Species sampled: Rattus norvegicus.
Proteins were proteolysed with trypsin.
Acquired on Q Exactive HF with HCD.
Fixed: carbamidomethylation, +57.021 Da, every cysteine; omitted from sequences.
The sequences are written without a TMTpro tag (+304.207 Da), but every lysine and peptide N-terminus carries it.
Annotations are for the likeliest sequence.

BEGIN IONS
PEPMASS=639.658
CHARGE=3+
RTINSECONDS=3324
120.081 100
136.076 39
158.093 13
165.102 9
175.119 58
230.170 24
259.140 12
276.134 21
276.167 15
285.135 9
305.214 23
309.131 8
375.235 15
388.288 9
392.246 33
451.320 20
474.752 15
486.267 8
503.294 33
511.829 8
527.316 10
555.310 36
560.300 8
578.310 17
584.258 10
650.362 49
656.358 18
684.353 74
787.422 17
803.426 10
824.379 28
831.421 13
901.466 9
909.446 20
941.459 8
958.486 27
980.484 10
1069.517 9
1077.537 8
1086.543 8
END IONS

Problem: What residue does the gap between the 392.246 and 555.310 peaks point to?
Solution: Gap 163.064: tyrosine (Y), residue mass 163.063.

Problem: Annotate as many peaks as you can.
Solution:
175.119: y1 +R
276.167: y2 +T
375.235: y3 +V
503.294: y4 +Q
650.362: y5 +F
787.422: y6 +H
901.466: y7 +N
958.486: y8 +G
1086.543: y9 +Q
392.246: b1 +S
555.310: b2 +Y
684.353: b3 +E
831.421: b4 +F
158.093: y1-17
259.140: y2-17
486.267: y4-17
1069.517: y9-17
527.316: a2
656.358: a3
803.426: a4
276.134: int. FQ
285.135: int. HF
309.131: int. GNH
120.081: immonium F
136.076: immonium Y
305.214: tag ion

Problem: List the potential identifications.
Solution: SYEFQGNHFQVTR (secure, 99%)

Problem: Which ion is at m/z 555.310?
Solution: The ion b2 gives the peak at m/z 555.310; it corresponds to the first 2 residues (SY), charge 1+.

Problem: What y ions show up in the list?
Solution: y1, y2, y3, y4, y5, y6, y7, y8 and y9.

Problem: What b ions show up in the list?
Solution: b1, b2, b3 and b4.